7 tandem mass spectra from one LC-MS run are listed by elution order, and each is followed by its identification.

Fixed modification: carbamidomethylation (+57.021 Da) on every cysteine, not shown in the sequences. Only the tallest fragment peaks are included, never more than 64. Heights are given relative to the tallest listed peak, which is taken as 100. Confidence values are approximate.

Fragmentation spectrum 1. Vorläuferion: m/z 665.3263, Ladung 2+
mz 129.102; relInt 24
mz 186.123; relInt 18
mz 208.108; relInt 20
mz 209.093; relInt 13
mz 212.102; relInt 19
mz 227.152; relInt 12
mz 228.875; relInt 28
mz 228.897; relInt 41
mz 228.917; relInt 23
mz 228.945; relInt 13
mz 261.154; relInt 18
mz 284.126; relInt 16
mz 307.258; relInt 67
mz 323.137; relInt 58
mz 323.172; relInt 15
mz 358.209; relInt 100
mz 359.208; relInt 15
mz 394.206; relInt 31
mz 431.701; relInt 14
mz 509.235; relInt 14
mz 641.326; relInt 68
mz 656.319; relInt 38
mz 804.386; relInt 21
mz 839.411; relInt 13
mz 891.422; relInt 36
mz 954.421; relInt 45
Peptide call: QPNVSYPADPNK (0.90)
Monoisotopic mass: 1328.6361 Da; Cleavages seen: 5 of 11; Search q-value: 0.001; Order taken from the database: Q1-V4, P7-D9, N11-K12
Explained peaks: 129.102 is y1-H2O, 208.108 is b2-H2O, 209.093 is b2-NH3, 212.102 is int PN, 261.154 is y2, 284.126 is int PAD, 323.137 is b3-NH3, 358.209 is y3, 509.235 is b5-NH3, 641.326 is y6, 656.319 is precursor-H2O^2, 804.386 is y7, 839.411 is b8-H2O, 891.422 is y8

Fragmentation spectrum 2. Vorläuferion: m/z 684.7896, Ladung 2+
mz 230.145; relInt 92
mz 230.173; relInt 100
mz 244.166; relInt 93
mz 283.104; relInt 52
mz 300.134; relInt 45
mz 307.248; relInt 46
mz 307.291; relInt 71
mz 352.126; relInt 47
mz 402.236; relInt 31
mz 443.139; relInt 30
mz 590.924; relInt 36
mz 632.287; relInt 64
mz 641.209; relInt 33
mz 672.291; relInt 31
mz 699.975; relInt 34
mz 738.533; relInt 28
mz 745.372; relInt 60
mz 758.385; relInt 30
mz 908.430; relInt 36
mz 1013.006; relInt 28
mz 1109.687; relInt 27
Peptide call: EGNCYLDDGTPK (0.90)
Monoisotopic mass: 1367.5663 Da; Cleavages seen: 5 of 11; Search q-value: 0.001; Protein match: Putative basic tail protein (A0A0K8RLJ7); Organism: Ixodes ricinus; Order taken from the database: E1-C4, G9-T10, P11-K12
Explained peaks: 244.166 is y2, 283.104 is b3-H2O, 402.236 is y4, 443.139 is b4-H2O, 632.287 is y6, 745.372 is y7, 908.430 is y8

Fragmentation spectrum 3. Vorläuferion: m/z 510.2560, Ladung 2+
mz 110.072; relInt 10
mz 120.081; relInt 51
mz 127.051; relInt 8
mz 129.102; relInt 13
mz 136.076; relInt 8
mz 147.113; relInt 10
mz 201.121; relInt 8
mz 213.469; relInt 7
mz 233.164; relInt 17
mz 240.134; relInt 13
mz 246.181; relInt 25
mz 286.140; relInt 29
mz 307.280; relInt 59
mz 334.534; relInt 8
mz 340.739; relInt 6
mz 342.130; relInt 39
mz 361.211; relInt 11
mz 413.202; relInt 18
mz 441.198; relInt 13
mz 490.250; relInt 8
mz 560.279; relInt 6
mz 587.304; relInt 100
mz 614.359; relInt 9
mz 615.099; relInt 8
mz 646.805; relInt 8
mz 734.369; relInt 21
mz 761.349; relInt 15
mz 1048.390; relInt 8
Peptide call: GDLFPEDVK (0.99)
Monoisotopic mass: 1018.4971 Da; Cleavages seen: 6 of 8; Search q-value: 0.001; Order taken from the database: G1-L3
Explained peaks: 120.081 is F immonium, 129.102 is y1-H2O, 147.113 is y1, 246.181 is y2, 286.140 is b3, 342.130 is int PED, 361.211 is y3, 441.198 is int PEDV, 490.250 is y4, 587.304 is y5, 734.369 is y6

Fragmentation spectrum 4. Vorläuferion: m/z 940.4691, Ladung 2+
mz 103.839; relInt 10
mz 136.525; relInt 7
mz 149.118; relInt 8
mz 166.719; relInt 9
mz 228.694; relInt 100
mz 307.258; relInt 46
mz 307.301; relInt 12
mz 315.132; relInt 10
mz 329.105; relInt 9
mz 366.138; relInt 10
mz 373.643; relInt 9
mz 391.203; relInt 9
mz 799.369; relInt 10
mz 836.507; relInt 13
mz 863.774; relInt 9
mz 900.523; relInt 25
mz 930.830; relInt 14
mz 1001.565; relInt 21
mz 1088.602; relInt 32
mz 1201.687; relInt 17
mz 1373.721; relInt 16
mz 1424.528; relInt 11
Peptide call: SSSGTSGDLSTSLNNVVVR (0.90)
Monoisotopic mass: 1878.9283 Da; Cleavages seen: 5 of 18; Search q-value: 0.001; Protein match: Uncharacterized protein (V5H865); Organism: Ixodes ricinus; Order taken from the database: S1-S6, G7-D8, S12-R19
Explained peaks: 900.523 is y8, 1001.565 is y9, 1088.602 is y10, 1201.687 is y11, 1373.721 is y13

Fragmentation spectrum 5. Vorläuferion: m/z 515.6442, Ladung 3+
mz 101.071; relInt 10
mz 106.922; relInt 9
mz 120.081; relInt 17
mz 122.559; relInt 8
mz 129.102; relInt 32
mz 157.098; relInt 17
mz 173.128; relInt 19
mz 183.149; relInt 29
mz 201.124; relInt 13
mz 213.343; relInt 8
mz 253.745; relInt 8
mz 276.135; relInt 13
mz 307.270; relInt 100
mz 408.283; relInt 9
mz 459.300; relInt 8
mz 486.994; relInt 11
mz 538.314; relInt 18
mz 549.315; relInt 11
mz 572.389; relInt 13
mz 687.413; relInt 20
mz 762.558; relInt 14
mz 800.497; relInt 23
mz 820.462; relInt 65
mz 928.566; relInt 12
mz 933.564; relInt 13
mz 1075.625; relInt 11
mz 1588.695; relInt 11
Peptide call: GVLSIFQLDLVKGR (0.95)
Monoisotopic mass: 1543.9086 Da; Cleavages seen: 7 of 13; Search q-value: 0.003; Order taken from the database: G1-V2, L3-I5, V11-R14
Explained peaks: 101.071 is Q immonium, 120.081 is F immonium, 129.102 is a2, 157.098 is b2, 459.300 is y4, 538.314 is y9^2, 572.389 is y5, 687.413 is y6, 800.497 is y7, 928.566 is y8, 1075.625 is y9

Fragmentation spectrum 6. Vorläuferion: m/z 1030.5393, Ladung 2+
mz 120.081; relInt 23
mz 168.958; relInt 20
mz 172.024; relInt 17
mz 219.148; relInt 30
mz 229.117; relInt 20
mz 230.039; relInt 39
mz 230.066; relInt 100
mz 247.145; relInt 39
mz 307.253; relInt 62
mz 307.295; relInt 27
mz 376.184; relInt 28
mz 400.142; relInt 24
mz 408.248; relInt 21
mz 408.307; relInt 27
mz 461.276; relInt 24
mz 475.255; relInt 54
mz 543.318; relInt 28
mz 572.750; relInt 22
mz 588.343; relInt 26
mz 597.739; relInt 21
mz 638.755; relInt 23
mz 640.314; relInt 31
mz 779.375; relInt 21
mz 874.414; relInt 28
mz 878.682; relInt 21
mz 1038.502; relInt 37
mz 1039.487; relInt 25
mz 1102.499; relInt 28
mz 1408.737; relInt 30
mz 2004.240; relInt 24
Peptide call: VFLDLLSAVGGNPHAAFGM[+15.9949]K (0.90)
Monoisotopic mass: 2059.0561 Da; Cleavages seen: 6 of 19; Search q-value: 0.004; Order taken from the database: V1-F2, L3-D4, L6-V9, G10-N12, P13-H14, A15-K20
Explained peaks: 120.081 is F immonium, 219.148 is a2, 247.145 is b2, 376.184 is int FLD, 475.255 is b4, 588.343 is b5, 640.314 is y6, 874.414 is y8, 1102.499 is y11, 1408.737 is y15-CH4SO

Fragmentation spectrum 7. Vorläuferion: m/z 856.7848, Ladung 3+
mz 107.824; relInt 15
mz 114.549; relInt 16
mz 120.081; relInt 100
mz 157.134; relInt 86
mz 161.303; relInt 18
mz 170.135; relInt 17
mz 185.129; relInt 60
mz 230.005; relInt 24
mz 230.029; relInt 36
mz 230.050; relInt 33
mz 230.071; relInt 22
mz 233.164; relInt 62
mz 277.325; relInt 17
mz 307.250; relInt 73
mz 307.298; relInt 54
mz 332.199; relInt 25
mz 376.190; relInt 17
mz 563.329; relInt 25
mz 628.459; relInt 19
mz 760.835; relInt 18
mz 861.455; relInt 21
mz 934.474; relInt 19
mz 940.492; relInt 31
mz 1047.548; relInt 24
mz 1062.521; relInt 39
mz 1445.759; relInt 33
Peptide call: AIFLDEGTLYGLDLLQQDRPYK (0.90)
Monoisotopic mass: 2567.3272 Da; Cleavages seen: 9 of 21; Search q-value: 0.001; Protein match: Putative secreted protein (A0A147BQW2); Organism: Ixodes ricinus; Order taken from the database: A1-I2, D5-E6, G7-T8, L9-Y10, G11-L14, Q16-D18, R19-K22
Explained peaks: 120.081 is F immonium, 157.134 is a2, 185.129 is b2, 332.199 is b3, 563.329 is y4, 861.455 is y14^2, 934.474 is y7, 940.492 is y16^2, 1047.548 is y8, 1062.521 is y18^2, 1445.759 is y12

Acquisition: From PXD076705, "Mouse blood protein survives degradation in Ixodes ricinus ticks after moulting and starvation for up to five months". The biological material was derived from Ixodes ricinus. The study asks whether mouse blood proteins taken up by Ixodes ricinus larvae persist through moulting into nymphs and during later starvation, which is relevant to alpha-Gal sensitisation by ticks. Larvae were fed on mice and moulted into nymphs, and pooled nymphs were analysed at 0, 10 and 20 weeks of starvation. Unfed larvae served as the negative control. Pooled ticks were crushed in PBS with protease inhibitor, then reduced, alkylated and cleaned by SP3. Trypsin/Lys-C digest; nano C18 LC with a 66 min gradient; Q Exactive data-dependent acquisition, top 12. Sample details: material: whole tick protein extract (pooled ticks). The protease used was trypsin. The instrument was Q Exactive HF, and the fragmentation method was HCD.